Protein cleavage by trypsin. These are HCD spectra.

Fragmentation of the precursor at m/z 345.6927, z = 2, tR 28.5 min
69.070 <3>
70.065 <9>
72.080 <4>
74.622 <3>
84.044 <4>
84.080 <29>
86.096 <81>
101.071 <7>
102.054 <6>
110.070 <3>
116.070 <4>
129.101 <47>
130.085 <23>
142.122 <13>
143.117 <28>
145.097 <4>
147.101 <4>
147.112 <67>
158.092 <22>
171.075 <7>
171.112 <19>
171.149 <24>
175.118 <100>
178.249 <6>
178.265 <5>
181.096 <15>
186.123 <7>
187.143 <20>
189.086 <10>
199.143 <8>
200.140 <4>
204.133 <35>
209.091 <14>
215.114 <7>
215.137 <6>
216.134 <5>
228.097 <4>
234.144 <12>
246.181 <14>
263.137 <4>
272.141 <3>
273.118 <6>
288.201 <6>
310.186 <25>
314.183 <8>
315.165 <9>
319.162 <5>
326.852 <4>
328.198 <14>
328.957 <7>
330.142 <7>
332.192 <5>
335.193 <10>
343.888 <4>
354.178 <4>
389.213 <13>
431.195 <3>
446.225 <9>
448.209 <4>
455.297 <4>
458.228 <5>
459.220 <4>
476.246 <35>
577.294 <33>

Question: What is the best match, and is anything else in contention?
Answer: ITSGQGK
Probability correct: 0.99

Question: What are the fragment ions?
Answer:
m/z 84.044: imm(Q-NH3)
m/z 84.080: imm(K-NH3)
m/z 86.096: imm(L/I)
m/z 101.071: imm(Q)
m/z 129.101: y1-H2O
m/z 130.085: y1-NH3
m/z 147.112: y1
m/z 186.123: y2-H2O
m/z 187.143: a2
m/z 204.133: y2
m/z 215.137: b2
m/z 273.118: internal-SGQ
m/z 314.183: y3-H2O
m/z 315.165: y3-NH3
m/z 330.142: internal-SGQG
m/z 332.192: y3
m/z 389.213: y4
m/z 459.220: y5-NH3
m/z 476.246: y5
m/z 577.294: y6